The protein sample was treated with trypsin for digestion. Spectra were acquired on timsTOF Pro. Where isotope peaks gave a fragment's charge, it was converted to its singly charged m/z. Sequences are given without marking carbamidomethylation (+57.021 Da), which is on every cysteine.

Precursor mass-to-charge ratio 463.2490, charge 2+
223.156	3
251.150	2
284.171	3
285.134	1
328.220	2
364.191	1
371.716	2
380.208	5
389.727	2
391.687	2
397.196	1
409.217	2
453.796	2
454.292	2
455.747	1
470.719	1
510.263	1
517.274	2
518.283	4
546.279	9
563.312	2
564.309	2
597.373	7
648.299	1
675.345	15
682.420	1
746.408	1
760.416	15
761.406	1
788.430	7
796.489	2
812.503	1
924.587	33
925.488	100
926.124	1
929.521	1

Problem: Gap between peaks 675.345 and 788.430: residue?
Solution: The spacing of 113.085 matches leucine or isoleucine (L/I), whose residue mass is 113.084.

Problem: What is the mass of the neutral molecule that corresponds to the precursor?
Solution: A neutral mass of 924.483 Da follows from (m/z − 1.00728) × 2.

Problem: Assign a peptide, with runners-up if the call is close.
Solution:
1. HISAHK[+86.0368]F, strong, 90%

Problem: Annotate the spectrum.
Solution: a2 (223.16); b2 (251.15); b4 (409.22); internal SAHK[+86.0368] (510.26); y3 (517.27); a5 (518.28); b5 (546.28); y5 (675.35); b6 (760.42); y6 (788.43); precursor (925.49)

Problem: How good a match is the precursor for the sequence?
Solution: theoretical_mz=463.2482; error=+1.8 ppm.

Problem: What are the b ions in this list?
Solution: b2, b4, b5 and b6.

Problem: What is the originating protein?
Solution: Rabankyrin-5 (Ankfy1, Q810B6), residues 78 to 84.

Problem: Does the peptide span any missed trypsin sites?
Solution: Missed cleavages: none.